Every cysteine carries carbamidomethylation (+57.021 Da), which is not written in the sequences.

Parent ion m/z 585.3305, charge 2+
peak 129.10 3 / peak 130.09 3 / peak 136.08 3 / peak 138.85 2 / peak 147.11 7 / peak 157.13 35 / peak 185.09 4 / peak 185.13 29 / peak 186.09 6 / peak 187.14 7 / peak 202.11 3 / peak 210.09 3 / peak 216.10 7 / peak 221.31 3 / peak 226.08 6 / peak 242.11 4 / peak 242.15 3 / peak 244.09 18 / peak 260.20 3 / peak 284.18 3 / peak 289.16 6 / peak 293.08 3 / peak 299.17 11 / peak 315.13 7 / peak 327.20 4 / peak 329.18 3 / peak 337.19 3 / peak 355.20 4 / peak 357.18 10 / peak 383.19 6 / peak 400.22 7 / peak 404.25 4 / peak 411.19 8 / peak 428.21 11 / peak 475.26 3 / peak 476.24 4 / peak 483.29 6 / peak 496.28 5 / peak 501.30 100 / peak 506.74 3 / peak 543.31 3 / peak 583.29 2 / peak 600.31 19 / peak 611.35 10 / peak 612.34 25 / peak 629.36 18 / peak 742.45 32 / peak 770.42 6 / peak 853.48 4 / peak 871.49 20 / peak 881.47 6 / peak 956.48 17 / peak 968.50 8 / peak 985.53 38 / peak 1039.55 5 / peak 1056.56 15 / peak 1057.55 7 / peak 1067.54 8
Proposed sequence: LANELQPGSIK
P(correct): 99%
Modifications: none
Elemental formula: C51H88N14O17
Calculated mass: 1168.6452 Da
Precursor mass error: +1.1 ppm
Explained intensity: 78%
Observed mass: 1168.646 Da
Residues the ladder does not order: G8-S9
Explained peaks: 129.10 y1-H2O, 130.09 y1-NH3, 147.11 y1, 157.13 a2, 185.13 b2, 186.09 internal AN, 216.10 internal NE-CO, 226.08 internal NE-H2O, 242.11 internal PGS, 242.15 y5-H2O++, 244.09 internal NE, 260.20 y2, 299.17 b3, 315.13 internal ANE, 355.20 internal PGSI, 357.18 internal NEL, 400.22 a4, 404.25 y4, 411.19 b4-NH3, 428.21 b4, 483.29 y5-H2O, 501.30 y5, 611.35 y6-H2O, 612.34 y6-NH3, 629.36 y6, 742.45 y7, 853.48 y8-H2O, 871.49 y8, 968.50 y9-NH3, 985.53 y9, 1039.55 y10-NH3, 1056.56 y10

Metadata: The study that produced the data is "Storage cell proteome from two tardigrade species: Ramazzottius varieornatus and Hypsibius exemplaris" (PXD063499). Species in the dataset: Ramazzottius varieornatus and Hypsibius exemplaris. Storage cells from 100 starved adults per replicate isolated in HBSS, filtered (35 µm), processed with iST kit (lysis, trypsin digestion); nanoLC C18 120 min gradient, Orbitrap Exploris 480 with FAIMS (CV -45/-60), DDA HCD. Sample details: material: storage cells; treatment: starved 48 h. The proteins underwent trypsin digestion. Acquisition: HCD on Orbitrap Exploris 480.